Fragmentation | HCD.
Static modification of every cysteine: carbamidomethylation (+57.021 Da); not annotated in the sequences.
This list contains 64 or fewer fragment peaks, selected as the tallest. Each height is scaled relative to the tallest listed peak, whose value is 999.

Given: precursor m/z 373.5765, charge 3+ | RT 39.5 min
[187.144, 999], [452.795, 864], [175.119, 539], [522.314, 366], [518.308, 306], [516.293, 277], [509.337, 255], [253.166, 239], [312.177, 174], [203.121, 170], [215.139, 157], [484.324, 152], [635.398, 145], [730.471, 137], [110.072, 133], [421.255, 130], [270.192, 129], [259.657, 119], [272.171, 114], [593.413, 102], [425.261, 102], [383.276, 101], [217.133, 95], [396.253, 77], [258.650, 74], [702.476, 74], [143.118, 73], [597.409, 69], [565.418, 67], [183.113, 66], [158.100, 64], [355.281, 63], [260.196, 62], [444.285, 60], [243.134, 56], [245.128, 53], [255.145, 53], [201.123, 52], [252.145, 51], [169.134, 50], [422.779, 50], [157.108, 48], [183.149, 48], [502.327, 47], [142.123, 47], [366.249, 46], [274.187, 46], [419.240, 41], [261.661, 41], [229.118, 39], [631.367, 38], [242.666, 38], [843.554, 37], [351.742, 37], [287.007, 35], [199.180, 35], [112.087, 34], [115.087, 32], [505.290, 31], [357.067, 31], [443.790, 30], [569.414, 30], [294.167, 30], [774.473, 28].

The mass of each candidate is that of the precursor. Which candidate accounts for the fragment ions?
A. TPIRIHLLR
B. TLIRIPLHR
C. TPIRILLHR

Chosen: B (TLIRIPLHR). The number of matched b and y ions is 2 for A, 13 for B and 4 for C.

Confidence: 99%
Annotated peaks:
187.144  a2
452.795  y7++
175.119  y1
522.314  y4
509.337  y8++
312.177  y2
215.139  b2
484.324  b4
635.398  y5
110.072  imm(H)
270.192  internal IR
425.261  y3
383.276  internal LIR
396.253  y6++
597.409  b5
444.285  y7-NH3++
157.108  y1-H2O
261.661  y4++
242.666  b4++
112.087  imm(R-NH3)
505.290  y4-NH3
569.414  a5
294.167  y2-H2O
774.473  y6-NH3